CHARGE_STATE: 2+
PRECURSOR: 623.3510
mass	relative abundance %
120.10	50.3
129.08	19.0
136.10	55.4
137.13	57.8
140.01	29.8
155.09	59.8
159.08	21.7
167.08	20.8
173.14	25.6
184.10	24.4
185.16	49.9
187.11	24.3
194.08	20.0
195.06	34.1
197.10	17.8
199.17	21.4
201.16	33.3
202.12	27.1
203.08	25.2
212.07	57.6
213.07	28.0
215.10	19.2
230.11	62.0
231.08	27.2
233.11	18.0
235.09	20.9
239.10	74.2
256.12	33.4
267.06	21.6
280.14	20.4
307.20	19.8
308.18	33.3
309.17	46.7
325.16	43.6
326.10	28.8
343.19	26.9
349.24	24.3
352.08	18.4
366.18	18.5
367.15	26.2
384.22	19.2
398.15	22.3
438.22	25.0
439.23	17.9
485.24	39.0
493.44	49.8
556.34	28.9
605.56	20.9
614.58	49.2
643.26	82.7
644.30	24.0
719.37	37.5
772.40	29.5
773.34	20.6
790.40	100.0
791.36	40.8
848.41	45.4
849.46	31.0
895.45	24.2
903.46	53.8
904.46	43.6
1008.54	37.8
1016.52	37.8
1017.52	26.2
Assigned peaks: 120.10 F immonium; 137.13 y1-H2O; 155.09 y1; 212.07 b2-H2O; 230.11 b2; 256.12 y2; 325.16 b3-H2O; 343.19 b3; 366.18 y3-H2O; 367.15 y3-NH3; 384.22 y3; 438.22 b4-H2O; 485.24 y4; 556.34 y5; 614.58 parent-H2O^2; 643.26 y6; 644.30 y6 13C; 772.40 y7-H2O; 790.40 y7; 791.36 y7 13C; 903.46 y8; 1016.52 y9; 1017.52 y9 13C
Proposed peptide: QTLLFSATQTK[+8.0142]
Reliability: 0.99
Modified residues: a heavy SILAC label on K11; Elemental formula: C49[13C]6H92N12[15N]2O18; Calculated monoisotopic mass: 1244.6856 Da; Matched intensity: 45%; Protein: Probable ATP-dependent RNA helicase DDX10 (DDX10, Q13206); Residues: 248-258

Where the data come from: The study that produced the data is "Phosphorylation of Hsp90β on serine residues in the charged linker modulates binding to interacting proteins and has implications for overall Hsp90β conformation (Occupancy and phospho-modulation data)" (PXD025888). Sample organism: Homo sapiens. Instrument: Orbitrap Fusion. Fragment m/z values are accurate only to about 0.5.